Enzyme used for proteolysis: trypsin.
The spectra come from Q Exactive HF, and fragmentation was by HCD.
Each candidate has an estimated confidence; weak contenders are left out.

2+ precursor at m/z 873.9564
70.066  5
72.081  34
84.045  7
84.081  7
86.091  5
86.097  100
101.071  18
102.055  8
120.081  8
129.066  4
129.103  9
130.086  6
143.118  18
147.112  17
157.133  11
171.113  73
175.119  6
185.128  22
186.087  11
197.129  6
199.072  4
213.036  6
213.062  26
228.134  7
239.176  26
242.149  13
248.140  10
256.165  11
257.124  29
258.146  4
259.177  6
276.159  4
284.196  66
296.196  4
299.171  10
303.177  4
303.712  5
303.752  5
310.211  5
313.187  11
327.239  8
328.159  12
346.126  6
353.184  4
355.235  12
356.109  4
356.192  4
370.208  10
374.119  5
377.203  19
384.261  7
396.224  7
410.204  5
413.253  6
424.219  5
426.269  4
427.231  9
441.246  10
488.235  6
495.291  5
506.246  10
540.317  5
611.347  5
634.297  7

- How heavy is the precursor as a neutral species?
  Subtract 1.00728 from the m/z and multiply the result by 2: 1745.898 Da.

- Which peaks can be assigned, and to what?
  72.081 (imm(V)) | 84.045 (imm(E-H2O)) | 84.081 (imm(K-NH3)) | 86.097 (imm(L/I)) | 101.071 (imm(Q)) | 102.055 (imm(E)) | 120.081 (imm(F)) | 129.066 (int AG) | 129.103 (y1-H2O) | 130.086 (y1-NH3) | 143.118 (a2) | 147.112 (y1) | 157.133 (int AL-CO) | 171.113 (b2) | 185.128 (int AL) | 186.087 (int GQ) | 242.149 (int LQ) | 256.165 (int ALA) | 257.124 (int AGQ) | 258.146 (y2-H2O) | 276.159 (y2) | 284.196 (b3) | 313.187 (int QAL) | 327.239 (a4) | 328.159 (int AGQA) | 355.235 (b4) | 356.192 (int LQN) | 370.208 (int LAGQ) | 377.203 (y3) | 427.231 (int ALQN) | 441.246 (int QALQ) | 488.235 (y4-H2O) | 506.246 (y4) | 540.317 (b6) | 611.347 (b7) | 634.297 (y5)

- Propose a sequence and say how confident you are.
  VALAGQALQNFQETEK
Confidence: 99%

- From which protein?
  Septation ring formation regulator EzrA (EzrA) (R53137_KAKDMLNK_00699, A0ABM9MT98), residues 56 to 71 (shared; other genes: 1).